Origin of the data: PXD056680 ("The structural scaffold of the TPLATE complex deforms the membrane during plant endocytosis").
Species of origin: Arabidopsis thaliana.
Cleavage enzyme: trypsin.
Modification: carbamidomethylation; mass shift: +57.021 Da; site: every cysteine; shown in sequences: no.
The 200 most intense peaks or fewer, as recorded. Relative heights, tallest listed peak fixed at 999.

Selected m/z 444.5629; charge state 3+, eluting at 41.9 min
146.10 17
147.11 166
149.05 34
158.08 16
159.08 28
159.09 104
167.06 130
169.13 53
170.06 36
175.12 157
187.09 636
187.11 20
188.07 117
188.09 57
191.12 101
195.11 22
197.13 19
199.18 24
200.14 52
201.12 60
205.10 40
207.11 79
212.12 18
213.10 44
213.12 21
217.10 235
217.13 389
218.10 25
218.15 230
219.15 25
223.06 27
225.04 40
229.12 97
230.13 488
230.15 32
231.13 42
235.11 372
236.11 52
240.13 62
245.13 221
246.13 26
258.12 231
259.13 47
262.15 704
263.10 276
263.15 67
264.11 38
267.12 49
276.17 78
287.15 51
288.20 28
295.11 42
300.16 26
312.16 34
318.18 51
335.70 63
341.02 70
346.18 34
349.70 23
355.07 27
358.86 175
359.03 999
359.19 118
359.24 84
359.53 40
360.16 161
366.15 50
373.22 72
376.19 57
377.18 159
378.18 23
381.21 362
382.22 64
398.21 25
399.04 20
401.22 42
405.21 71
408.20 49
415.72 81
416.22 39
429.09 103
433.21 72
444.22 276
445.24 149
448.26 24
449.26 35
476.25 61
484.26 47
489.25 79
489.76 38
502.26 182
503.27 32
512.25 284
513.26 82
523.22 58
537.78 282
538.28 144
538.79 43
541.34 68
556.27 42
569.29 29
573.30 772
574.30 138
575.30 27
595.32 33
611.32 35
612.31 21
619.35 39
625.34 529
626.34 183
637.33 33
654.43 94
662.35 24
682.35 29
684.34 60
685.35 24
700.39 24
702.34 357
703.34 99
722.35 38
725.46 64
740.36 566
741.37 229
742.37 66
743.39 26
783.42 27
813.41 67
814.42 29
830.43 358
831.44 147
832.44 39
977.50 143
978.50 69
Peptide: AWPFKEPVDSR, 99%
Modifications: none
Elemental formula: C62H90N16O17
Monoisotopic mass: 1330.6670 Da
Precursor mass error: -0.1 ppm
Bond coverage: 9 of 10
Observed mass: 1330.667 Da
Termini: one end was not made by the enzyme
Residues the ladder does not order: A1-W2
Peak identities: 159.09 (immonium W) | 175.12 (y1) | 230.13 (a2) | 231.13 (a2 isotope) | 258.12 (b2) | 259.13 (b2 isotope) | 262.15 (y2) | 263.15 (y2 isotope) | 287.15 (y5++) | 312.16 (internal-PVD) | 358.86 (y9+++) | 359.19 (y9+++ isotope) | 359.53 (y9+++ 2nd isotope) | 373.22 (internal-PFK) | 377.18 (y3) | 378.18 (y3 isotope) | 405.21 (internal-FKE) | 415.72 (y7++) | 416.22 (y7++ isotope) | 476.25 (y4) | 489.25 (y8++) | 489.76 (y8++ isotope) | 502.26 (internal-PFKE) | 503.27 (internal-PFKE isotope) | 537.78 (y9++) | 538.28 (y9++ isotope) | 538.79 (y9++ 2nd isotope) | 556.27 (y5-NH3) | 573.30 (y5) | 574.30 (y5 isotope) | 575.30 (y5 2nd isotope) | 684.34 (y6-H2O) | 685.35 (y6-H2O isotope) | 702.34 (y6) | 703.34 (y6 isotope) | 813.41 (y7-NH3) | 814.42 (y7-NH3 isotope) | 830.43 (y7) | 831.44 (y7 isotope) | 832.44 (y7 2nd isotope) | 977.50 (y8) | 978.50 (y8 isotope)